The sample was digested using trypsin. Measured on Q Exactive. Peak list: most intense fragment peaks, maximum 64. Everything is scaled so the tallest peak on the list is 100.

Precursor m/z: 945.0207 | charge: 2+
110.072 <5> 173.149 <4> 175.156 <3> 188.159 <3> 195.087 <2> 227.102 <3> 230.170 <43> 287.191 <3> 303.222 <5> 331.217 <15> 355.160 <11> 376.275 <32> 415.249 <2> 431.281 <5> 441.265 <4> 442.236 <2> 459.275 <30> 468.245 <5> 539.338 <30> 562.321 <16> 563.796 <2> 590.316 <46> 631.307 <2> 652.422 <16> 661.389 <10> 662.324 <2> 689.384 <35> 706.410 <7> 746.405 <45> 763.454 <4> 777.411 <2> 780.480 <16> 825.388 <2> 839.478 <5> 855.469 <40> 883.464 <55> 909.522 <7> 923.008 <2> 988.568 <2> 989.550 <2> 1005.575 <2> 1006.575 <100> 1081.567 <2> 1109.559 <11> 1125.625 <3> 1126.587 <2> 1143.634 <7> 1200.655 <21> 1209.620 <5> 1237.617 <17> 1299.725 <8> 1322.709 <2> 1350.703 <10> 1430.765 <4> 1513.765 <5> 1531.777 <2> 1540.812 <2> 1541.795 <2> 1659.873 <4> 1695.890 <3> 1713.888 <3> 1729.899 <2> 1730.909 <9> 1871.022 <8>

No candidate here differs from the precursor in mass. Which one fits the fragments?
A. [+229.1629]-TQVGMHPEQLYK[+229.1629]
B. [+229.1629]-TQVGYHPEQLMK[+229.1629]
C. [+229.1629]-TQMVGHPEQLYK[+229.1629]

Best fit: C
The b and y ions that match come to 17 for A, 5 for B and 21 for C.

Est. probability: 99%
Peaks accounted for:
* 110.072 = imm(H)
* 195.087 = GH internal
* 227.102 = PE internal
* 230.170 = intact tag
* 303.222 = a1
* 331.217 = b1
* 355.160 = PEQ internal
* 376.275 = y1
* 431.281 = a2
* 441.265 = b2-H2O
* 442.236 = b6++
* 459.275 = b2
* 468.245 = PEQL internal
* 539.338 = y2
* 562.321 = a3
* 590.316 = b3
* 631.307 = PEQLY internal
* 652.422 = y3
* 661.389 = a4
* 689.384 = b4
* 746.405 = b5
* 763.454 = y4-NH3
* 780.480 = y4
* 855.469 = a6
* 883.464 = b6
* 909.522 = y5
* 988.568 = y6-H2O
* 989.550 = y6-NH3
* 1006.575 = y6
* 1081.567 = a8
* 1109.559 = b8
* 1125.625 = y7-H2O
* 1143.634 = y7
* 1200.655 = y8
* 1209.620 = a9
* 1237.617 = b9
* 1299.725 = y9
* 1322.709 = a10
* 1350.703 = b10
* 1430.765 = y10
* 1513.765 = b11
* 1540.812 = y11-H2O
* 1541.795 = y11-NH3